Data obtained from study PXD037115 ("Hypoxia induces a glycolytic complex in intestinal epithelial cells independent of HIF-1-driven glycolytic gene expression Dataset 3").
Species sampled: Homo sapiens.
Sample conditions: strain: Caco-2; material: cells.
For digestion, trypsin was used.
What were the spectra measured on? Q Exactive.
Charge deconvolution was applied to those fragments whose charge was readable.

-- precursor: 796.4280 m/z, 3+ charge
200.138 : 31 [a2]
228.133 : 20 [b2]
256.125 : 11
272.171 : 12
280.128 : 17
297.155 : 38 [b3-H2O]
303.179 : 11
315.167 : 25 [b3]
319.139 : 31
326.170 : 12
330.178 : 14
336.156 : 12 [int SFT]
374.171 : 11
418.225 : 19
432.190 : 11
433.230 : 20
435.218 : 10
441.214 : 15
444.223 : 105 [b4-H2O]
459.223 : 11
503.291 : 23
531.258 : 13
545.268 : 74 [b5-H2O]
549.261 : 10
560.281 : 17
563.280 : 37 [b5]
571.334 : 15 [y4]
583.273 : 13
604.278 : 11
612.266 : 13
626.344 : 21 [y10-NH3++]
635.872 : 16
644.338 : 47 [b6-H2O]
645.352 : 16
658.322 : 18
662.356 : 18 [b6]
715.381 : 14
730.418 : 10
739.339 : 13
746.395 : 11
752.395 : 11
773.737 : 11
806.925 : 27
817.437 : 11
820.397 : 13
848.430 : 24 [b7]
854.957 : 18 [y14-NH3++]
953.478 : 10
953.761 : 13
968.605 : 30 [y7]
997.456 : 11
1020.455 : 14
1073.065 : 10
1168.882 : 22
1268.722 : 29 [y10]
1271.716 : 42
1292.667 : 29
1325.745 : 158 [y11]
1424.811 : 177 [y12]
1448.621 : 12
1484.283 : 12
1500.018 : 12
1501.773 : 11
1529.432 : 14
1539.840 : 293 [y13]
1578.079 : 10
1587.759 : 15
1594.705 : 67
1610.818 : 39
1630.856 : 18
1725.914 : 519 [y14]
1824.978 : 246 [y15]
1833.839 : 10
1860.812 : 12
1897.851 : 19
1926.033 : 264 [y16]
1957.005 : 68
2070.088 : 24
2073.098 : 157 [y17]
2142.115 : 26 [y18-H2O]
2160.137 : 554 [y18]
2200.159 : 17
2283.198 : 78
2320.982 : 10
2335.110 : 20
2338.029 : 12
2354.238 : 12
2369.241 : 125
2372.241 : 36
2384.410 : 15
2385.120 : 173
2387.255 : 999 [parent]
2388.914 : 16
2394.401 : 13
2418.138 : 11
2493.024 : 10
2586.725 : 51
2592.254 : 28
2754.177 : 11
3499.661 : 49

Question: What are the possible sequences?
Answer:
- NISFTVWDVGGQDKIRPLWR (confidence 99%)